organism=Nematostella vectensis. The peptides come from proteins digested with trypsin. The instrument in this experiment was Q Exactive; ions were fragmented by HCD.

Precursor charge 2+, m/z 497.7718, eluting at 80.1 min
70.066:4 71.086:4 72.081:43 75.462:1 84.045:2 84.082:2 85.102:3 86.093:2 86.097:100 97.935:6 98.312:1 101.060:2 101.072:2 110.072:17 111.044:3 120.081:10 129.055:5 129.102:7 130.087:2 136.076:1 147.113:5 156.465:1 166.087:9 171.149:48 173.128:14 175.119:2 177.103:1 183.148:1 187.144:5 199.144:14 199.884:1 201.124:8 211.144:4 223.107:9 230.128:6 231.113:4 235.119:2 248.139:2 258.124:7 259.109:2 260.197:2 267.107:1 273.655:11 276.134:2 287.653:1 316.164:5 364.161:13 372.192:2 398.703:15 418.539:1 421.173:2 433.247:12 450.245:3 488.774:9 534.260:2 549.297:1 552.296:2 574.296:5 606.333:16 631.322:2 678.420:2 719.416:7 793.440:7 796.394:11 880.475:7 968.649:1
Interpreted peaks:
166.087  y1
223.107  y2
433.247  y4
796.394  y7
398.703  y7++
199.144  b2
171.149  a2
488.774  p-H2O++
183.148  int(PL-CO)
211.144  int(PL)
235.119  int(HP)
267.107  int(EH)
364.161  int(PEH)
574.296  int(PEHPL)
631.322  int(PEHPLG)
70.066  imm. P
72.081  imm. V
84.045  imm. E-H2O
86.097  imm. L/I
110.072  imm. H
120.081  imm. F
Proposed sequence: VVPEHPLGF
Certainty: 0.80